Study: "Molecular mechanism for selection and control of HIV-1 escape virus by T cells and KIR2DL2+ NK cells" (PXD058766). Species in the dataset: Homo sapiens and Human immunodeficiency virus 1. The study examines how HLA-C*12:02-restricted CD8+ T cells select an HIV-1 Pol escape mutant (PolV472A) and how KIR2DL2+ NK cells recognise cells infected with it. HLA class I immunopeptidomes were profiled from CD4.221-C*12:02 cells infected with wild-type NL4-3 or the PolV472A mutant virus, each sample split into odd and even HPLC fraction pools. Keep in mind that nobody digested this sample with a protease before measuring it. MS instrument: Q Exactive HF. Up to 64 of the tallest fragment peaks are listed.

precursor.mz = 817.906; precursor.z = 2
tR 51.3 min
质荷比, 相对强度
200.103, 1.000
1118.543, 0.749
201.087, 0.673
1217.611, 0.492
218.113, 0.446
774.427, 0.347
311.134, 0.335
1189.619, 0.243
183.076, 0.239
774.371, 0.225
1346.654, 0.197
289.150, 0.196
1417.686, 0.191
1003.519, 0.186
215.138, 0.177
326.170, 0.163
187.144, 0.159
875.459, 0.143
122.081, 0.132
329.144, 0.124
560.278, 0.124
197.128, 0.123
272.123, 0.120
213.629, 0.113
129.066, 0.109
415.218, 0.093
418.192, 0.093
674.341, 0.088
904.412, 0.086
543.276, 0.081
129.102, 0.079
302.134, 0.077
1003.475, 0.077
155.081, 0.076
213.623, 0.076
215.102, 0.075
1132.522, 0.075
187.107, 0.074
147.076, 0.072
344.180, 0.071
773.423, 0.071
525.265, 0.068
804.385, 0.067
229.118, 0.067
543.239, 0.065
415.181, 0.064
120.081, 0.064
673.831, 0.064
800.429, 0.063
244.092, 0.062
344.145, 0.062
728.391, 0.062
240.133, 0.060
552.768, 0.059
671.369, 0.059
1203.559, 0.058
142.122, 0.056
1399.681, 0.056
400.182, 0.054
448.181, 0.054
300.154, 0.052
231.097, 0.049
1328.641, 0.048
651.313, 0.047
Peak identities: y2 (218.113) | y3 (289.150) | y4 (418.192) | b2 (215.138) | b3 (344.180) | b4 (415.218) | b5 (543.276) | b6 (671.369) | b7 (728.391) | b8 (875.459) | b9 (1003.519) | b10 (1118.543) | b11 (1217.611) | b12 (1346.654) | b12(2+) (673.831) | b13 (1417.686) | y2-H2O (200.103) | y2-NH3 (201.087) | y3-NH3 (272.123) | y4-H2O (400.182) | y11-NH3 (1203.559) | b2-H2O (197.128) | b3-H2O (326.170) | b5-H2O (525.265) | b12-H2O (1328.641) | b13-H2O (1399.681) | a2 (187.144) | a11 (1189.619) | int. DV-CO (187.107) | int. DV (215.102) | int. VE (229.118) | int. TE (231.097) | int. QD (244.092) | int. VEA (300.154) | int. TEA (302.134) | int. EAQ-H2O (311.134) | int. EAQ (329.144) | int. DVE (344.145) | int. DVEA (415.181) | int. GFQD (448.181) | imm(F) (120.081)
Top hit: LTEAQKGFQDVEAQA (very strong)
Modified residues: none | Molecular formula: C70H111N19O26 | Theoretical neutral mass: 1633.7948 Da | Share of listed intensity explained: 75% | Bond coverage: 12 of 14 | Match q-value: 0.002 | Species: Homo sapiens | Residues the ladder does not order: L1-T2, Q14-A15